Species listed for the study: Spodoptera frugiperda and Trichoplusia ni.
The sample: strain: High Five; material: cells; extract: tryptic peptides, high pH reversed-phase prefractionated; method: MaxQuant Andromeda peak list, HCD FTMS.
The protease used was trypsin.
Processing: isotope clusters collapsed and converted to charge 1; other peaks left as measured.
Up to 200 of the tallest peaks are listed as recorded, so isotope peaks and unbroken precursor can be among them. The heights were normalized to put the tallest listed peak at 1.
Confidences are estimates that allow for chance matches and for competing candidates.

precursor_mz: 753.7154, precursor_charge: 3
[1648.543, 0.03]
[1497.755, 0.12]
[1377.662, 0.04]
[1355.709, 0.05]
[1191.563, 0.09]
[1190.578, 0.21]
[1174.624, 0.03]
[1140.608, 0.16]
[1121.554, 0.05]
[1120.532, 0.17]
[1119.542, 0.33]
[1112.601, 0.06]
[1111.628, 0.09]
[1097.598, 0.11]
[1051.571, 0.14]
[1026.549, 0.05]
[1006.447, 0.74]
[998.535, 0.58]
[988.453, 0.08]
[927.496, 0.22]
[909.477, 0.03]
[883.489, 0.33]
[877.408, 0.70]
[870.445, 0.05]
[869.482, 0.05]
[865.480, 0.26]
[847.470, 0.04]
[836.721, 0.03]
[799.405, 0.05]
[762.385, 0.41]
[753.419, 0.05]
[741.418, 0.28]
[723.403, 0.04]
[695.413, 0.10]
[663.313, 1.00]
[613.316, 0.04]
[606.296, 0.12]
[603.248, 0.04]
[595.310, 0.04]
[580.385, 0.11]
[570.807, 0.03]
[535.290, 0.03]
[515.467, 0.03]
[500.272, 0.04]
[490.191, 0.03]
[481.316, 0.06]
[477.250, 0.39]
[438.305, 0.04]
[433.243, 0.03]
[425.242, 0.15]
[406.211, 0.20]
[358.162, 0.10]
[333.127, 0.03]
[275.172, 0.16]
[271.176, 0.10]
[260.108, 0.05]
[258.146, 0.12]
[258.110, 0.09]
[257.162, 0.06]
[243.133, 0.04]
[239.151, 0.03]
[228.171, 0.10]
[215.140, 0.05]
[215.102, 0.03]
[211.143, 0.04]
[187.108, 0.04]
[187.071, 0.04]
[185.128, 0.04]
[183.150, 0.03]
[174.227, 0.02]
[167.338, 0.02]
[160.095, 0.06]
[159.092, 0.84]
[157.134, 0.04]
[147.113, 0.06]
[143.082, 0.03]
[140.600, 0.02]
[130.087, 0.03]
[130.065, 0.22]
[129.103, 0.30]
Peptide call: (carb)-VKPLVDSTWALEDVGEAMQK
Est. probability: 0.55
Assigned peaks: y6 at 663.313; W immonium at 159.092; y9 at 1006.447; y8 at 877.408; y7 at 762.385; y4 at 477.250; y10 at 1119.542; b8 at 883.489; y1-H2O at 129.103; b8-H2O at 865.480; y11 at 1190.578; y3 at 406.211; y2 at 275.172; b10 at 1140.608; int. PLVD at 425.242; b9-H2O at 1051.571; y2-NH3 at 258.146; b13 at 1497.755; y5 at 606.296; b5 at 580.385; b2 at 271.176; int. LED at 358.162; b6 at 695.413; int. GEA at 258.110; y9-H2O at 988.453; W immonium M+1 at 160.095; b4 at 481.316; y2-H2O at 257.162; y1 at 147.113; int. LE-CO at 215.140; int. MQ at 260.108; int. KPLV at 438.305; int. AL-CO at 157.134; int. VD-CO at 187.108; int. AL at 185.128; int. GE at 187.071; int. LE at 243.133; int. PLVDST at 613.316; int. PL at 211.143; b9²⁺ at 535.290; b8-H2O²⁺ at 433.243; int. DSTW at 490.191; b10²⁺ at 570.807; b1 at 143.082; int. PL-CO at 183.150; int. VD at 215.102; y1-NH3 at 130.087